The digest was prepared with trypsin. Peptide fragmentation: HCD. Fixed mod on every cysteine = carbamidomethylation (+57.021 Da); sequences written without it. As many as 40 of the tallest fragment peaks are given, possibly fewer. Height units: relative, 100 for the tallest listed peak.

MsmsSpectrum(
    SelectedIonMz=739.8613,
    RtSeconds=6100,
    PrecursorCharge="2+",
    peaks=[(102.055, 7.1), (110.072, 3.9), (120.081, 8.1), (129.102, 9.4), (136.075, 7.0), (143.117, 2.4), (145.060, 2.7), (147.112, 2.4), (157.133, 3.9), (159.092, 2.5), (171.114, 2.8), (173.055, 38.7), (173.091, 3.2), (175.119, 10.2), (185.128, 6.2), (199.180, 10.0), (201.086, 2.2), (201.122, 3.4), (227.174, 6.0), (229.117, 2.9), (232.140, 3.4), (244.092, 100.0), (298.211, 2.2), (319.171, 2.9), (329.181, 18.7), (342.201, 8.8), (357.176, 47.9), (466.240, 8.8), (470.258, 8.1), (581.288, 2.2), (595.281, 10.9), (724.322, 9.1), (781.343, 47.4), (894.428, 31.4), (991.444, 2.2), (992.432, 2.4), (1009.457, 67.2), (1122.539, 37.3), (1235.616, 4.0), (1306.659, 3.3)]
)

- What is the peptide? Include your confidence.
  (carb)-EALIDLGEEFSGR
Estimated confidence: 99%

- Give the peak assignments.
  {"E immonium": 102.06, "F immonium": 120.08, "int. LG-CO": 143.12, "a1": 145.06, "int. AL-CO": 157.13, "int. LG": 171.11, "b1": 173.06, "y1": 175.12, "int. AL": 185.13, "int. LI-CO": 199.18, "int. ID-CO": 201.12, "int. LI": 227.17, "int. ID": 229.12, "y2": 232.14, "b2": 244.09, "int. ALI": 298.21, "y3": 319.17, "a3": 329.18, "int. LID": 342.20, "b3": 357.18, "y4": 466.24, "b4": 470.26, "y5": 595.28, "y6": 724.32, "y7": 781.34, "y8": 894.43, "y9-H2O": 991.44, "y9-NH3": 992.43, "y9": 1009.46, "y10": 1122.54, "y11": 1235.62, "y12": 1306.66}